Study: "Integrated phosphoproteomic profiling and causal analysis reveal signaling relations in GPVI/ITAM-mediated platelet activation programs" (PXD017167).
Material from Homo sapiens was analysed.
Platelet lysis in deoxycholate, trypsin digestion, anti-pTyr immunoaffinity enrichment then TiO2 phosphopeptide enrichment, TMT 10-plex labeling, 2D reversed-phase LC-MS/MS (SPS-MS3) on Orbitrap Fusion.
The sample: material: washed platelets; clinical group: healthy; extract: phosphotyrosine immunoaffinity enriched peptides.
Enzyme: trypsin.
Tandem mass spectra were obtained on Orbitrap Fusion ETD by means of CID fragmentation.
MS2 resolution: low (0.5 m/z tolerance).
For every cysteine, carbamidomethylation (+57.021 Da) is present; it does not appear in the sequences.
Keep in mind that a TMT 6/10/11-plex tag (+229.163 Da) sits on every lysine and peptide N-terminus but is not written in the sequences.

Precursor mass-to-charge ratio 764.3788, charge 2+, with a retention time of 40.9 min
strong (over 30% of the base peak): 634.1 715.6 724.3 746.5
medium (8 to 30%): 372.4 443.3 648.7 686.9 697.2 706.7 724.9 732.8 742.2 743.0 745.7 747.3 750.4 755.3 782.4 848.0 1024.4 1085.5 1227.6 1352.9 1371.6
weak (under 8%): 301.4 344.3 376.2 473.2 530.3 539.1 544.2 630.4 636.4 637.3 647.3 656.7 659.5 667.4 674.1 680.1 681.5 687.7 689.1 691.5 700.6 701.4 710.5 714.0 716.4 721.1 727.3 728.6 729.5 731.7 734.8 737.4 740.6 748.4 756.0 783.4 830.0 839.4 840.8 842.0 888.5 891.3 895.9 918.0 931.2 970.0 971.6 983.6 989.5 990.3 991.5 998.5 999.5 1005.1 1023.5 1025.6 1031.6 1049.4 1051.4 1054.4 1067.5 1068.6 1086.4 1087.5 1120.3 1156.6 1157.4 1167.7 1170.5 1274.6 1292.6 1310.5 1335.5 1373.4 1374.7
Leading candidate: AAASTDY(ph)YK
Probability correct: 95%
Could also be: none
PTMs: phosphorylation on Y7
Elemental formula: C60[13C]8H105N12[15N]2O23P
Precursor error: +0.4 ppm
Matched intensity: 31%
Cleavages seen: 6 of 8
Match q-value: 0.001
Species: Homo sapiens
Assigned peaks: b(1) (301.4) | a(2) (344.3) | b(2) (372.4) | b(3) (443.3) | b(4) (530.3) | b(6) (746.5) | b(6) isotope (747.3) | p-H2O(2+) (755.3) | y(3) (782.4) | y(3) isotope (783.4) | b(7) (989.5) | y(5) (998.5) | y(5) isotope (999.5) | y(6)-H2O (1067.5) | y(6) (1085.5) | y(6) isotope (1086.4) | y(7) (1156.6) | y(7) isotope (1157.4) | y(8) (1227.6)